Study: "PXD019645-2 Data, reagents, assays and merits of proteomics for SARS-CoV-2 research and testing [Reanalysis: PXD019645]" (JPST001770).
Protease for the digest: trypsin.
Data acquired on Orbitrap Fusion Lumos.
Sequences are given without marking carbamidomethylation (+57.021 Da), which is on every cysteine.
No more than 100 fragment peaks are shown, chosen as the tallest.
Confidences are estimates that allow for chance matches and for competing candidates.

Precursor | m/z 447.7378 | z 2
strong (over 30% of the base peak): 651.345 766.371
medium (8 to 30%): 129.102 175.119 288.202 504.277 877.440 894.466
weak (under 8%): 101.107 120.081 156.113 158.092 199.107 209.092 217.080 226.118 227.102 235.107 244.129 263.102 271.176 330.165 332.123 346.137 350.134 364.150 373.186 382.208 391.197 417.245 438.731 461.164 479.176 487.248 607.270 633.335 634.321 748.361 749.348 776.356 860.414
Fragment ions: 766.37 -> y6+, 651.35 -> y5+, 288.20 -> y2+, 504.28 -> y4+, 894.47 -> parent+, 175.12 -> y1+, 227.10 -> b2-NH3+, 226.12 -> b2-H2O+, 271.18 -> y2-NH3+, 749.35 -> y6-NH3+, 244.13 -> b2+, 748.36 -> y6-H2O+, 417.25 -> y3+, 158.09 -> y1-NH3+, 235.11 -> int(FS), 101.11 -> a1+, 120.08 -> immonium F, 634.32 -> y5-NH3+, 263.10 -> int(DF), 633.34 -> y5-H2O+, 487.25 -> y4-NH3+, 479.18 -> int(DFSE), 217.08 -> int(SE), 346.14 -> int(FSE-H2O), 330.17 -> int(SEL), 350.13 -> int(DFS), 438.73 -> parent-H2O++, 373.19 -> b3-H2O+, 607.27 -> b5+, 364.15 -> int(FSE), 332.12 -> int(DFS-H2O), 391.20 -> b3+
Best candidate: KDFSELR
How sure: 0.99
Mods: none; Chemical formula: C39H63N11O13; Calculated monoisotopic mass: 893.4607 Da; Share of listed intensity explained: 84%; Observed mass: 893.461 Da; Order not fixed by the main ion series: none